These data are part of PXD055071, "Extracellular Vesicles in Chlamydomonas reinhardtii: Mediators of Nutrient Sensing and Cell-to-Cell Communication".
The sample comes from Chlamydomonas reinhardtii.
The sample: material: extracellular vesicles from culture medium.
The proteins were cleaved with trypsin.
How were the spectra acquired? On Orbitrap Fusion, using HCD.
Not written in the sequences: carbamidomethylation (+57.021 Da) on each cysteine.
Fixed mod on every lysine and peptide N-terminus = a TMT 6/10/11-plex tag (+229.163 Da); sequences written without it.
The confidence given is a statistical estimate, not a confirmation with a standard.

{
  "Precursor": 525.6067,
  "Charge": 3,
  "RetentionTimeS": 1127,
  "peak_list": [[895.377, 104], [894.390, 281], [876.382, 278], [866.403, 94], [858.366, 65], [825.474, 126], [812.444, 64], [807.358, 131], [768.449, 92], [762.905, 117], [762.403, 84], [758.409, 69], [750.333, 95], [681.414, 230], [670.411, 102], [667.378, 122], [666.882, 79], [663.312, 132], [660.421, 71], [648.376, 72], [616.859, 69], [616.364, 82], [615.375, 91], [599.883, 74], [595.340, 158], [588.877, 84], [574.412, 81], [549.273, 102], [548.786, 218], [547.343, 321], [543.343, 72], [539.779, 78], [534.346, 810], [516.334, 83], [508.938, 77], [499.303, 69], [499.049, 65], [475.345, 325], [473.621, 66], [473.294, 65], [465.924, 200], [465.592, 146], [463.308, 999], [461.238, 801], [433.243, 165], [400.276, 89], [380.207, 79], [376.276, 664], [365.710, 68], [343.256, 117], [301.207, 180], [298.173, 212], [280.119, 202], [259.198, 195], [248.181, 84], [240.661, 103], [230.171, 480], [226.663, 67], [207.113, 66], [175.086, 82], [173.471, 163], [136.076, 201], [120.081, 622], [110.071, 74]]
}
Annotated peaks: 376.28 = y1+, 463.31 = y2+, 534.35 = y3+, 681.41 = y4+, 768.45 = y5+, 825.47 = y6+, 301.21 = b1+, 461.24 = b2+, 663.31 = b3+, 807.36 = b5+, 894.39 = b6+, 516.33 = y3-H2O+, 548.79 = y8-H2O++, 549.27 = y8-NH3++, 876.38 = b6-H2O+, 433.24 = a2+, 866.40 = a6+, 120.08 = imm F, 230.17 = cleaved tag
Proposed peptides: {"ACW(+15.99)SGSFASK": "probable"}
Modified residues: oxidation on W3
Mass error: +1.1 ppm
Explained intensity: 57%
Cleavages seen: 9 of 9
Precursor neutral mass: 1573.798 Da
Order taken from the database: none